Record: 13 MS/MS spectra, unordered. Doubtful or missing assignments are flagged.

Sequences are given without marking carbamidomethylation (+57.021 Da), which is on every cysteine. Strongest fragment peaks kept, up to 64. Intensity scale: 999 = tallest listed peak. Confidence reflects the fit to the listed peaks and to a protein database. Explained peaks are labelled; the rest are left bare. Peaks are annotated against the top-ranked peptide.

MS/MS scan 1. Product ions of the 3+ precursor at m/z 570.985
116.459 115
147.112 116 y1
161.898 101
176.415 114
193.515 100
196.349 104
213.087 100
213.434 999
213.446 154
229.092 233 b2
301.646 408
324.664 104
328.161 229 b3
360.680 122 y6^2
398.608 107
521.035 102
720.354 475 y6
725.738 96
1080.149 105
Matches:
1. NNVVLQPLLPDTPYK (highly likely, 90%)
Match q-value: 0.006 | Precursor neutral mass: 1709.933 Da

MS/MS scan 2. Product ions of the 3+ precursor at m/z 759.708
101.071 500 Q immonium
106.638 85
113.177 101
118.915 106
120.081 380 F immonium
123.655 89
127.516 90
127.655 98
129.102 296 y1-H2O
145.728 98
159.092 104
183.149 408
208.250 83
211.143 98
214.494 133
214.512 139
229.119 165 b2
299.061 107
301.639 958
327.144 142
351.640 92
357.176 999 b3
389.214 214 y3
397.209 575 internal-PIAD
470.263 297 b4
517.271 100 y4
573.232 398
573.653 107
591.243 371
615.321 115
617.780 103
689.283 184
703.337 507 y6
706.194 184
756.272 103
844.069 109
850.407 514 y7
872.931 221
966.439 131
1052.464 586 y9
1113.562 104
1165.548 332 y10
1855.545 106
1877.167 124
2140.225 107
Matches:
1. IDQLPIADVM(ox)ISDFGEQNQK (highly likely, 90%)
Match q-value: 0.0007 | Precursor neutral mass: 2276.102 Da

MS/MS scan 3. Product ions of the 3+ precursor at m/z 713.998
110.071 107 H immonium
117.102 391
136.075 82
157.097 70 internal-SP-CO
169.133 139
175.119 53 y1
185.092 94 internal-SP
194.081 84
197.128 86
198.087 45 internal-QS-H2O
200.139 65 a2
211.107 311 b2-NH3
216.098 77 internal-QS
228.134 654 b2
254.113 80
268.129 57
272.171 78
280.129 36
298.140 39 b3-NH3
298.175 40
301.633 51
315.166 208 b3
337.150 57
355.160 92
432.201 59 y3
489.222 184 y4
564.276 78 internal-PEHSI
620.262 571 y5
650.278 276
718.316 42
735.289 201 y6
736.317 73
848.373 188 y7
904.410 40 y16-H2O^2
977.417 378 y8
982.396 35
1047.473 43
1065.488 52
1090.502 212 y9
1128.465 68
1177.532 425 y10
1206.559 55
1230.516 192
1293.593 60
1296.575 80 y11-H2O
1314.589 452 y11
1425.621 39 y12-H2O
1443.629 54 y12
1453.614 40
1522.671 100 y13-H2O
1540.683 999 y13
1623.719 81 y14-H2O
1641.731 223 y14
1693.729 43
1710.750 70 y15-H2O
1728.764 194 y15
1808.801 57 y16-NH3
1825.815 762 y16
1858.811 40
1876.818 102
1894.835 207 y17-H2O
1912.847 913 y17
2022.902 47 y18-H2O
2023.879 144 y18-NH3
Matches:
1. VQSPSTPEHSIEIDMGPCR (almost certain, 99%)
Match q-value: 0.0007 | Species: Xenopus laevis | Precursor neutral mass: 2138.972 Da

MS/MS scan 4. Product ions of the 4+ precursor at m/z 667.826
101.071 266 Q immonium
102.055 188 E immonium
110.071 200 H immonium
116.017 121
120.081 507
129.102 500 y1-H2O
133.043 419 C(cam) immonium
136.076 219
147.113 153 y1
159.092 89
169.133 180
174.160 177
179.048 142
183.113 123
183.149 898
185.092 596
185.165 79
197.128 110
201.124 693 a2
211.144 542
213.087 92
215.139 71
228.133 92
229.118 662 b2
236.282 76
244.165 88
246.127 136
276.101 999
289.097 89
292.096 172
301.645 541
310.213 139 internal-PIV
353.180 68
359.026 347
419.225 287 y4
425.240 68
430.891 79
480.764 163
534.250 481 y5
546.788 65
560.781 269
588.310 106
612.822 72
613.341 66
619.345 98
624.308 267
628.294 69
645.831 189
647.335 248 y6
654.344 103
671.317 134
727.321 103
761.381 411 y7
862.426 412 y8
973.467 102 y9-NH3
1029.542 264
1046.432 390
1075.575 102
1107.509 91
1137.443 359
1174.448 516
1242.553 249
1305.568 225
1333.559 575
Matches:
1. VEPIVSAVHQQCLGCQTNLDTGNK (highly likely, 90%)
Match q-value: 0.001 | Species: Xenopus laevis | Precursor neutral mass: 2667.275 Da

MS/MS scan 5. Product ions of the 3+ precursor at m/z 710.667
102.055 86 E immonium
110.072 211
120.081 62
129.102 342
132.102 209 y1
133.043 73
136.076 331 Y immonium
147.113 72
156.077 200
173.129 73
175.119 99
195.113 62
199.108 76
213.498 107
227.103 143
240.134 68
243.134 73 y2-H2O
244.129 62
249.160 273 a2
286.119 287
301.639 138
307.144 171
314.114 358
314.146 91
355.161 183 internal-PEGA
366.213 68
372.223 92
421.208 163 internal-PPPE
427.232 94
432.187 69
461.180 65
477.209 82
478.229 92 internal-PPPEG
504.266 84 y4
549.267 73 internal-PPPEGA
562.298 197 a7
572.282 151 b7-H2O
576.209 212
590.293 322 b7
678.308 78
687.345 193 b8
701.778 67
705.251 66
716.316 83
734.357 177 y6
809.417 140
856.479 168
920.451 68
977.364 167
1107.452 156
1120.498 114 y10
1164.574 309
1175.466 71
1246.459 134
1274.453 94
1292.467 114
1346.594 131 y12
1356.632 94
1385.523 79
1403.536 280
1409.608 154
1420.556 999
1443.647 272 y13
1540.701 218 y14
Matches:
1. LYGGAGAPPPEGAEETEKDEL (highly likely, 90%)
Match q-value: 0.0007 | Species: Xenopus laevis | Precursor neutral mass: 2128.979 Da

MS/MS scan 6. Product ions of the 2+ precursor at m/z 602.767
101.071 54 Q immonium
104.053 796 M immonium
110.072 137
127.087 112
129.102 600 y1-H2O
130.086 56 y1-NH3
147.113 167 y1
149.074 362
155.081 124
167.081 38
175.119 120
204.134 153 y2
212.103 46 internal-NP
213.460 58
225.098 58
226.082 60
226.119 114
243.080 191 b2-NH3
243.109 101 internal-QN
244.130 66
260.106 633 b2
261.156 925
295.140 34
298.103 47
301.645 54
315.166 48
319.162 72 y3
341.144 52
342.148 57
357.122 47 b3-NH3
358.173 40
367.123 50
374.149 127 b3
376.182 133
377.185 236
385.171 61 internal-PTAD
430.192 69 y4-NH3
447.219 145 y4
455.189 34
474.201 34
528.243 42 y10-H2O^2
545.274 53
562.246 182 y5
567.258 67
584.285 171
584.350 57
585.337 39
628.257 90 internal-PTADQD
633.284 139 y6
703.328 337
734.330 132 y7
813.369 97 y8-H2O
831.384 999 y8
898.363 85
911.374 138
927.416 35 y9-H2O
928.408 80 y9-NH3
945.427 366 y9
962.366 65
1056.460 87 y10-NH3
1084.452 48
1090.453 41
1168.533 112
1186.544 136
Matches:
1. MQNPTADQDGK (almost certain, 99%)
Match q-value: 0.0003 | Species: Xenopus laevis | Precursor neutral mass: 1203.519 Da

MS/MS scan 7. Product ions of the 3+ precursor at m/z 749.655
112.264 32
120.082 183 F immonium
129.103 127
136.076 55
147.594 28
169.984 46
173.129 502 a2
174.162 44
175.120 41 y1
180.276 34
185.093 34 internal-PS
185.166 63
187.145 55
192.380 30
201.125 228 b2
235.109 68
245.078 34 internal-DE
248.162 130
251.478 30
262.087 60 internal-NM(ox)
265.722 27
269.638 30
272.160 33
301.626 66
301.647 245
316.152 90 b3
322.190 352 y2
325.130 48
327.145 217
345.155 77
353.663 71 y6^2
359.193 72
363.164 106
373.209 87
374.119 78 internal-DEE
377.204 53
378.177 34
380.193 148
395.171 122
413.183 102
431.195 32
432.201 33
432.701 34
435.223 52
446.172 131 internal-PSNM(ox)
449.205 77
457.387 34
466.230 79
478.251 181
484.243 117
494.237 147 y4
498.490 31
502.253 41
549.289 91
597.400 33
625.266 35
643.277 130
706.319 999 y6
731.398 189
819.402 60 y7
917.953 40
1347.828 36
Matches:
1. SIDFDEEFPSNM(ox)IPDGDFR (highly likely, 90%)
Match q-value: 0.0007 | Precursor neutral mass: 2245.943 Da

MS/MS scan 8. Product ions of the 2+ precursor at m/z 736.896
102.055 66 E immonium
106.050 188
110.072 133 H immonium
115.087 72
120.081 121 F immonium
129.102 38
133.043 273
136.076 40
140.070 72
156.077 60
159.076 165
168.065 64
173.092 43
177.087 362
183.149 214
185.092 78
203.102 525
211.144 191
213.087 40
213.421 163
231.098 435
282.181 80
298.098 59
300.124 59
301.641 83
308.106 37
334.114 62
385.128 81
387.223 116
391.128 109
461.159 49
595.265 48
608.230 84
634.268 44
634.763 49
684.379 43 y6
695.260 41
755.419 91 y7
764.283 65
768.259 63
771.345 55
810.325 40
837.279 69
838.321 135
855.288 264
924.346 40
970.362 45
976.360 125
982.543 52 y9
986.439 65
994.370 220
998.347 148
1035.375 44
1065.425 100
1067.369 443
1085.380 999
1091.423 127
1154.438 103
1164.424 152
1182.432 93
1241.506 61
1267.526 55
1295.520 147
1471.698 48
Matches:
1. IFTENLASTAHLR (highly likely, 90%)
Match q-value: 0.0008 | Precursor neutral mass: 1471.777 Da

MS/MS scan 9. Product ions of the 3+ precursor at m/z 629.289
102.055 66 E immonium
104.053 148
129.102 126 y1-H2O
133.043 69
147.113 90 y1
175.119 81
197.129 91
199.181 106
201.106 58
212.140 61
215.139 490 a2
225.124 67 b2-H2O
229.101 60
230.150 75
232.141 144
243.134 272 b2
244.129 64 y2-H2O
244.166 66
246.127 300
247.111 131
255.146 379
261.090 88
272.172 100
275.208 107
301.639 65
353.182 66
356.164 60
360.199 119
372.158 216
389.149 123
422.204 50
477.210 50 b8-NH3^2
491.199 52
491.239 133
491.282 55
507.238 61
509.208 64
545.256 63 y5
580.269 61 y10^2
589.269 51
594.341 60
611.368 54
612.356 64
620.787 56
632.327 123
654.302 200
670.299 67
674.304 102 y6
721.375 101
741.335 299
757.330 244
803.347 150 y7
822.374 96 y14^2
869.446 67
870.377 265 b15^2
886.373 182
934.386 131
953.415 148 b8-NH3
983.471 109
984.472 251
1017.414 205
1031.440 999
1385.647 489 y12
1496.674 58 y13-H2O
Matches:
1. LEEEPEDKLEEGPEDK (highly likely, 90%)
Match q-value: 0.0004 | Species: Xenopus laevis | Precursor neutral mass: 1884.845 Da

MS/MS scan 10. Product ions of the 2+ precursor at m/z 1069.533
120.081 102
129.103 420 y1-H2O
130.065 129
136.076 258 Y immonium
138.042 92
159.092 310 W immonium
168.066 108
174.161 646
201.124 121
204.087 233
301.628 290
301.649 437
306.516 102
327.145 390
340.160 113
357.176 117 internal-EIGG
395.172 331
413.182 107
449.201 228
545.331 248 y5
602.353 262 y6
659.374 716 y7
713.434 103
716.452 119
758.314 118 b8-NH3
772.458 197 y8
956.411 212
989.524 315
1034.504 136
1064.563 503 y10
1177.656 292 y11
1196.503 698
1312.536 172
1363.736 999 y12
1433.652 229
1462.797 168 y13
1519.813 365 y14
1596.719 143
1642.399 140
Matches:
1. TNSGMQGVWIYEIGGPSTLK (highly likely, 90%)
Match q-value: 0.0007 | Precursor neutral mass: 2137.051 Da

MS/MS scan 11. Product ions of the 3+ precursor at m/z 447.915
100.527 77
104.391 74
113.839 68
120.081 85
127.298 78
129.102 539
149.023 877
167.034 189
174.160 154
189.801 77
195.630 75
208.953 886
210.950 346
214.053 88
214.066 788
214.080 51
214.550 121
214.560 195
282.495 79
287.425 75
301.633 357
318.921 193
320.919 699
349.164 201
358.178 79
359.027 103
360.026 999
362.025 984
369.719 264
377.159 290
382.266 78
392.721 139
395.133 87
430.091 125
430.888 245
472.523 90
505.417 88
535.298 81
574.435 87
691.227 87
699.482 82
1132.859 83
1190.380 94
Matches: none found
Precursor neutral mass: 1340.723 Da

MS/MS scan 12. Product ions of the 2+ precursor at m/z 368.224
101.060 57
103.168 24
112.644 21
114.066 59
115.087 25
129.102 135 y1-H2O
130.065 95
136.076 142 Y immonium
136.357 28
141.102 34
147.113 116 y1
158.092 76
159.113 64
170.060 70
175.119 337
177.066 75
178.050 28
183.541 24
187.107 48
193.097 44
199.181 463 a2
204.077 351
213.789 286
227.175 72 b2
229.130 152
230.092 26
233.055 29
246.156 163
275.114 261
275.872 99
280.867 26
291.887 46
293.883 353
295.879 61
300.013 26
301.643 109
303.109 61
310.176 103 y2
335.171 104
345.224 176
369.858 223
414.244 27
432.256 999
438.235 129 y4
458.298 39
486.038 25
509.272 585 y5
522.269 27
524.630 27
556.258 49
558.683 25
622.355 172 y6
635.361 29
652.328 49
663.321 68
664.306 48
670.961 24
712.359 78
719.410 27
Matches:
1. LLAAGYK (more likely than not, 75%)
Precursor neutral mass: 734.433 Da

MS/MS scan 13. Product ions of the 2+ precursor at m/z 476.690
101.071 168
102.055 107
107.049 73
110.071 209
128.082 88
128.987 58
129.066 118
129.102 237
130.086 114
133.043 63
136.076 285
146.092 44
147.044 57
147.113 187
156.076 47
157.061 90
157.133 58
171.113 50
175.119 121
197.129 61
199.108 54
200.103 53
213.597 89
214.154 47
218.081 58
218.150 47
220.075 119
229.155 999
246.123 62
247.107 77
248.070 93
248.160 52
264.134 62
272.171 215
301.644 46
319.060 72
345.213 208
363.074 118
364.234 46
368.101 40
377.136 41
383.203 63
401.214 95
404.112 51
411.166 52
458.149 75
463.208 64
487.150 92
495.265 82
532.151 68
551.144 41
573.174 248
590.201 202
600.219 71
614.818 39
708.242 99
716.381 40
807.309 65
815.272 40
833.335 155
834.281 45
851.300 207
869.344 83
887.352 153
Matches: none found
Precursor neutral mass: 951.365 Da

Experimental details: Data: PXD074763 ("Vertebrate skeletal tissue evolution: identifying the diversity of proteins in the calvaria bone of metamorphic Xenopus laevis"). This one is from Xenopus laevis. Proteins were proteolysed with trypsin. Acquisition was done on Q Exactive HF-X. The software merged each recognised isotope cluster into one peak at charge 1.